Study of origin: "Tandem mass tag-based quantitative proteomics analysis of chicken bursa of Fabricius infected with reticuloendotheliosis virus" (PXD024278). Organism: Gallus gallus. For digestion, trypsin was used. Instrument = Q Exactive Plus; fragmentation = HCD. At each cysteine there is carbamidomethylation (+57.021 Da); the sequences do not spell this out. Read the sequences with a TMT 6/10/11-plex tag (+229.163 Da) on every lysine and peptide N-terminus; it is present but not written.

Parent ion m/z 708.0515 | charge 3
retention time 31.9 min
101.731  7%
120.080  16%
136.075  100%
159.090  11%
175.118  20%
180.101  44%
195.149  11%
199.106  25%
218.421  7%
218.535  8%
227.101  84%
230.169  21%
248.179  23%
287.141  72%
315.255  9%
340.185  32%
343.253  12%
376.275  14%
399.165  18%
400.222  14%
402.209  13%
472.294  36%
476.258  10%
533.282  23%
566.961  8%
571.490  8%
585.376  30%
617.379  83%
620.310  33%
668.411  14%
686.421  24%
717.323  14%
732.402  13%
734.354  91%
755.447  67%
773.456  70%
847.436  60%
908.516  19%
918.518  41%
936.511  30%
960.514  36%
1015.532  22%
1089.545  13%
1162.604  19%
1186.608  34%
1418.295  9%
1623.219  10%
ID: IEITSYPELINSGGPFR
Certainty: confident
PTMs: only the fixed ones | Formula: C94[13C]4H153N22[15N]O29 | Bonds covered: 13 of 16 | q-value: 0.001 | Source protein: Nuclear factor of activated T cells 2 (NFATC2, E1C473) | Position in protein: 120-136 | Organism: Gallus gallus | Measured neutral mass: 2121.133 Da
Peak annotations:
101.731  7% = n/a
120.080  16% = imm F
136.075  100% = imm Y
159.090  11% = n/a
175.118  20% = y1
180.101  44% = n/a
195.149  11% = n/a
199.106  25% = internal PE-28
218.421  7% = n/a
218.535  8% = n/a
227.101  84% = internal PE
230.169  21% = intact tag
248.179  23% = n/a
287.141  72% = n/a
315.255  9% = a1
340.185  32% = internal PEL
343.253  12% = b1
376.275  14% = n/a
399.165  18% = n/a
400.222  14% = n/a
402.209  13% = y3-17
472.294  36% = b2
476.258  10% = y4
533.282  23% = y5
566.961  8% = n/a
571.490  8% = n/a
585.376  30% = b3
617.379  83% = n/a
620.310  33% = y6
668.411  14% = b4-18
686.421  24% = b4
717.323  14% = y7-17
732.402  13% = n/a
734.354  91% = y7
755.447  67% = b5-18
773.456  70% = b5
847.436  60% = y8
908.516  19% = a6
918.518  41% = b6-18
936.511  30% = b6
960.514  36% = y9
1015.532  22% = n/a
1089.545  13% = n/a
1162.604  19% = b8
1186.608  34% = y11
1418.295  9% = n/a
1623.219  10% = n/a